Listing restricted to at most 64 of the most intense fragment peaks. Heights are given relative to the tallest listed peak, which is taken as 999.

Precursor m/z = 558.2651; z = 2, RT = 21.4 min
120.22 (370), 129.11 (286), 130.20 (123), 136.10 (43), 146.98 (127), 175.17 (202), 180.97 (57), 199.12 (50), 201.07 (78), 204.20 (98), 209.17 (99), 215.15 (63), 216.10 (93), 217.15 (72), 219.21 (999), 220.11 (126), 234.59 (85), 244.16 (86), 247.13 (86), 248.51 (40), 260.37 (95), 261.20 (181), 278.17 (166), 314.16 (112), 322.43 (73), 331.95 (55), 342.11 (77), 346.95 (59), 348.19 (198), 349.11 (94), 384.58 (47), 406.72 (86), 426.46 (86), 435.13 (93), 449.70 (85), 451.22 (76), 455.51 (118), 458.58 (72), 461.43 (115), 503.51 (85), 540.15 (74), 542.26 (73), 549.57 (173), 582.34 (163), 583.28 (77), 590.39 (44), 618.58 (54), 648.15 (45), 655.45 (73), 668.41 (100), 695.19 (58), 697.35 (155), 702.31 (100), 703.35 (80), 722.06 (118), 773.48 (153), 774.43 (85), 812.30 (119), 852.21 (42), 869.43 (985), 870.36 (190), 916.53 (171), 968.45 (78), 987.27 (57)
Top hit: FVGDDNGHVR (0.99)
Chemical formula: C47H70N16O16; Theoretical neutral mass: 1114.5156 Da; Explained intensity: 42%; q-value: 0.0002; From protein: Glutamate synthase, NADH/nadph, small subunit (MSMEG_3226, A0QXA2); Protein positions: 366-375; Precursor neutral mass: 1114.516 Da; Residues the ladder does not order: G7-V9
Marked peaks: 175.17 y1 +R | 582.34 y5 | 697.35 y6 +D | 812.30 y7 +D | 406.72 y7(2+) | 869.43 y8 +G | 435.13 y8(2+) | 968.45 y9 +V | 247.13 b2 +FV | 648.15 b6 | 451.22 y4-NH3 | 219.21 a2 | 549.57 parent-H2O(2+) | 583.28 y5 isotope | 870.36 y8 isotope

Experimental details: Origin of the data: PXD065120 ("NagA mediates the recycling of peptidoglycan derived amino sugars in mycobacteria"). Organism(s): Mycolicibacterium smegmatis. Cells grown in 7H9 to OD600 0.8, lysed by lysozyme, bead-beating and sonication; proteins run briefly on SDS-PAGE, in-gel trypsin digestion; nanoLC on Orbitrap Fusion, HCD, label-free. Proteins were digested with trypsin. MS/MS acquired on Orbitrap Fusion. Low-resolution MS/MS; allow 0.5 m/z on fragment masses.